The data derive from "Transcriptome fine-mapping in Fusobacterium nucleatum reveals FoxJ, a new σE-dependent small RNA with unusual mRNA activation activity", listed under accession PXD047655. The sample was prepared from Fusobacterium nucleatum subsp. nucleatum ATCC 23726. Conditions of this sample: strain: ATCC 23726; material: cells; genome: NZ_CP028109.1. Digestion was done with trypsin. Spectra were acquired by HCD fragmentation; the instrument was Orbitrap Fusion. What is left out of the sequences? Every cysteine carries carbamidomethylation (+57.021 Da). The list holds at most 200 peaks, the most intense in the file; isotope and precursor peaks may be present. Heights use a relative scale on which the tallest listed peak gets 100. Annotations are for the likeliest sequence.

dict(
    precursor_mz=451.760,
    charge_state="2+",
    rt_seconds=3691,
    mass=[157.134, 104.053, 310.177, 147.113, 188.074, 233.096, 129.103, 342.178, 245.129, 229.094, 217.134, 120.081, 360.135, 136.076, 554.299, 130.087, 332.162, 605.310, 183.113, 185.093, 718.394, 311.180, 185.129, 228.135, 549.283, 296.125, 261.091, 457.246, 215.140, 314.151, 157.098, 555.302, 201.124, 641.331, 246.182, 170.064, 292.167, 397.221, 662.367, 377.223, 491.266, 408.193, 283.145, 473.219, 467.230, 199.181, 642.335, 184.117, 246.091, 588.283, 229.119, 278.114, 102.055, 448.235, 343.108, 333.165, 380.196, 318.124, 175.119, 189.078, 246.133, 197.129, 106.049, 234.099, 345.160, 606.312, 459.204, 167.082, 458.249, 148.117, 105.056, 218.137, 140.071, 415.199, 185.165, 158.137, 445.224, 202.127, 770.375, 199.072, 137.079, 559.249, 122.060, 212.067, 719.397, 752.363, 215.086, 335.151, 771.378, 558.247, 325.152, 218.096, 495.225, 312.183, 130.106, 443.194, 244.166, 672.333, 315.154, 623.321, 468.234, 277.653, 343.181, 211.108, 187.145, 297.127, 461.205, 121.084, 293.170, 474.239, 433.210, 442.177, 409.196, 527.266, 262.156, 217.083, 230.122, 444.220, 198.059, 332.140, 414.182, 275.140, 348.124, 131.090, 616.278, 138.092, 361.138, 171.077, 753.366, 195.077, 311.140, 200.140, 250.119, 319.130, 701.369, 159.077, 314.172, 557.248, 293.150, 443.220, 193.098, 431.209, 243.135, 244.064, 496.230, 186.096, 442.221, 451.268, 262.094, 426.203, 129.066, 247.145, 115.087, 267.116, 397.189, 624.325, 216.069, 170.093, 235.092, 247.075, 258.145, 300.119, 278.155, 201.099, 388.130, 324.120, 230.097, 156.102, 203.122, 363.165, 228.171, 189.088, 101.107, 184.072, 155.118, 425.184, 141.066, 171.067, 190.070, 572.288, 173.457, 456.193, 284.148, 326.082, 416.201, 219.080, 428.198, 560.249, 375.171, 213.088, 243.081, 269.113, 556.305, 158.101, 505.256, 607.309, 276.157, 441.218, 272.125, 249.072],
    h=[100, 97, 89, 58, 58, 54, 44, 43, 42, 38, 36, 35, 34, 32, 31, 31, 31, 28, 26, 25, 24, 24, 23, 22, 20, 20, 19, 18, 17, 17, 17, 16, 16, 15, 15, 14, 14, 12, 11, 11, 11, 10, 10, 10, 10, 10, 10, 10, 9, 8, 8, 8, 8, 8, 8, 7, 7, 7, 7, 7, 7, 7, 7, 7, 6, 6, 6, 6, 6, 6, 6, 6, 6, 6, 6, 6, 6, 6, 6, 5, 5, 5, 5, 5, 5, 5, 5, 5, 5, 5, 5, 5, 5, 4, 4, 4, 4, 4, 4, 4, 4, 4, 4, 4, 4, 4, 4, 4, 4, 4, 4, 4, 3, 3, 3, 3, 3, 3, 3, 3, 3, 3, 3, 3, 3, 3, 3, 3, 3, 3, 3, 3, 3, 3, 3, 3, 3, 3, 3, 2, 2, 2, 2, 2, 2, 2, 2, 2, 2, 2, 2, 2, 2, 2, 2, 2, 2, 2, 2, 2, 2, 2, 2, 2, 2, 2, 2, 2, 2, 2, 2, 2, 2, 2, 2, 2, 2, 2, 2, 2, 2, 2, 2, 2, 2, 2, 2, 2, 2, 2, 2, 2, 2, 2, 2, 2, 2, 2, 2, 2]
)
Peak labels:
* 147.113 = y1
* 246.182 = y2
* 377.223 = y3
* 491.266 = y4
* 605.310 = y5
* 718.394 = y6
* 185.129 = b2
* 129.103 = y1-H2O
* 130.087 = y1-NH3
* 228.171 = y2-H2O
* 474.239 = y4-NH3
* 588.283 = y5-NH3
* 701.369 = y6-NH3
* 157.134 = a2
* 342.178 = internal INN
* 345.160 = internal NMV
* 360.135 = internal NNM
* 459.204 = internal NNMV
* 473.219 = internal INNM
* 101.107 = Imm-K
* 104.053 = Imm-M
* 105.056 = Imm-M M+1
* 130.106 = y1-H2O M+1
* 131.090 = y1-NH3 M+1
* 148.117 = y1 M+1
* 158.137 = a2 M+1
* 343.181 = internal INN M+1
* 361.138 = internal NNM M+1
* 606.312 = y5 M+1
* 607.309 = y5 M+2
* 719.397 = y6 M+1
Interpretation: ALINNMVK
Reliability: 99%
Bonds covered: 6 of 7; Protein match: Large ribosomal subunit protein uL6 (rplF, Q8RIH1); Protein's organism: Fusobacterium nucleatum
Another precursor seems to contribute: MESPFYK, charge 2, m/z 451.21; its peaks: b2 261.091, y2 310.177, b3 348.124, y3 457.246, y4 554.299, y5 641.331, y6 770.375